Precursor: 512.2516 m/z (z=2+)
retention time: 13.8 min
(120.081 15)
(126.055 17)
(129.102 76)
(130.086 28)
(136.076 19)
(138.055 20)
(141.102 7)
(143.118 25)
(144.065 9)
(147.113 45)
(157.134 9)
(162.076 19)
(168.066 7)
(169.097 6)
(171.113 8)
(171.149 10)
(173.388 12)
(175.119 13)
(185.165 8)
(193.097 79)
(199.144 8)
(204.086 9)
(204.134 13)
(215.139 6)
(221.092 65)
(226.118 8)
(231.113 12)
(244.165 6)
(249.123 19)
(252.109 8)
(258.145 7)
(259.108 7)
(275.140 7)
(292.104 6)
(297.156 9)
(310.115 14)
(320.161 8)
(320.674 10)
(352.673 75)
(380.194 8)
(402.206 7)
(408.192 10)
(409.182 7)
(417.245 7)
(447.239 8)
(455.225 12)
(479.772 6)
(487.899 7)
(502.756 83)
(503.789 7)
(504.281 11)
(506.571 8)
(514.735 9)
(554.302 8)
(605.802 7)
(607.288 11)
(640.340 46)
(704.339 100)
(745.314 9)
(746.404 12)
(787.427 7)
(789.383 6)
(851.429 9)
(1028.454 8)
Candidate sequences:
1) GYVPAQM(ox)NK (0.95)
Modifications: oxidation on M7 | Formula: C44H70N12O14S | Theoretical neutral mass: 1022.4855 Da | Mass error: +3.1 ppm | Explained intensity: 51% | Backbone bonds with an ion: 5 of 8 | Observed mass: 1022.489 Da
Marked peaks:
(120.081 15) "?"
(126.055 17) "?"
(129.102 76) "y1-H2O"
(130.086 28) "y1-NH3"
(136.076 19) "Y immonium"
(138.055 20) "?"
(141.102 7) "?"
(143.118 25) "?"
(144.065 9) "?"
(147.113 45) "y1"
(157.134 9) "?"
(162.076 19) "?"
(168.066 7) "?"
(169.097 6) "?"
(171.113 8) "?"
(171.149 10) "?"
(173.388 12) "?"
(175.119 13) "?"
(185.165 8) "?"
(193.097 79) "a2"
(199.144 8) "?"
(204.086 9) "?"
(204.134 13) "?"
(215.139 6) "?"
(221.092 65) "b2"
(226.118 8) "?"
(231.113 12) "?"
(244.165 6) "?"
(249.123 19) "?"
(252.109 8) "?"
(258.145 7) "?"
(259.108 7) "?"
(275.140 7) "?"
(292.104 6) "?"
(297.156 9) "int(PAQ)"
(310.115 14) "?"
(320.161 8) "b3"
(320.674 10) "y6-CH4SO 2+"
(352.673 75) "y6 2+"
(380.194 8) "?"
(402.206 7) "y7 2+"
(408.192 10) "y3"
(409.182 7) "?"
(417.245 7) "?"
(447.239 8) "?"
(455.225 12) "?"
(479.772 6) "?"
(487.899 7) "?"
(502.756 83) "?"
(503.789 7) "?"
(504.281 11) "?"
(506.571 8) "?"
(514.735 9) "?"
(554.302 8) "?"
(605.802 7) "?"
(607.288 11) "y5"
(640.340 46) "y6-CH4SO"
(704.339 100) "y6"
(745.314 9) "?"
(746.404 12) "?"
(787.427 7) "?"
(789.383 6) "?"
(851.429 9) "?"
(1028.454 8) "?"

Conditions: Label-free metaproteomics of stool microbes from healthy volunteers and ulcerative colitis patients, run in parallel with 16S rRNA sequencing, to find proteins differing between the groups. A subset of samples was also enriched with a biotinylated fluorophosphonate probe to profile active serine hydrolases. Conditions of this sample: organism: human gut microbiota; material: fecal microbes (stool). Cleaved with trypsin. Peptides were fragmented with HCD and the spectra were recorded on Orbitrap Fusion.